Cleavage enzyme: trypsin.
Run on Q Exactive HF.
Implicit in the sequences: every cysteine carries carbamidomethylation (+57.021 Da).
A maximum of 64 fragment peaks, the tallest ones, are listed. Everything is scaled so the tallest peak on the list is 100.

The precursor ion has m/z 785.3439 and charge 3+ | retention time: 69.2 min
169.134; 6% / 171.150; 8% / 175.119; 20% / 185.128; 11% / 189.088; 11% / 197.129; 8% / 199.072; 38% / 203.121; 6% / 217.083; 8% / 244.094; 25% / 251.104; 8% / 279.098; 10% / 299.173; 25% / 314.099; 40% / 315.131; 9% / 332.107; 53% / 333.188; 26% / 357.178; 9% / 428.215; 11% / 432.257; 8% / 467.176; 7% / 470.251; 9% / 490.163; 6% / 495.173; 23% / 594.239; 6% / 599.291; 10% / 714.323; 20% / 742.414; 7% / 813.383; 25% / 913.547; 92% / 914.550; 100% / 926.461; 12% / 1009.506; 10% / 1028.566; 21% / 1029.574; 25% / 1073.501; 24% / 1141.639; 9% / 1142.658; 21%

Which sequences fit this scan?
DTDYVVMNDEVM(ox)IVDEHTGR
Match probability: 85%

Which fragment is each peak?
mz,ion
332.107,b3
314.099,b3-H2O
199.072,b2-H2O
333.188,y3
813.383,y7
1073.501,y9
495.173,b4
175.119,y1
714.323,y6
926.461,y8
189.088,a2
279.098,int. DY
599.291,y5
1009.506,y9-CH4SO
470.251,y4
217.083,b2
251.104,int. DY-CO
467.176,a4
490.163,int. MNDE
594.239,b5

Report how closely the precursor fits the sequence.
Theoretical m/z 785.3474; mass error -4.4 ppm.

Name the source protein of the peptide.
Protein translocase subunit SecA (secA, A0A147F6V5, Microbacterium testaceum), residues 305 to 324 (shared; other genes: 1).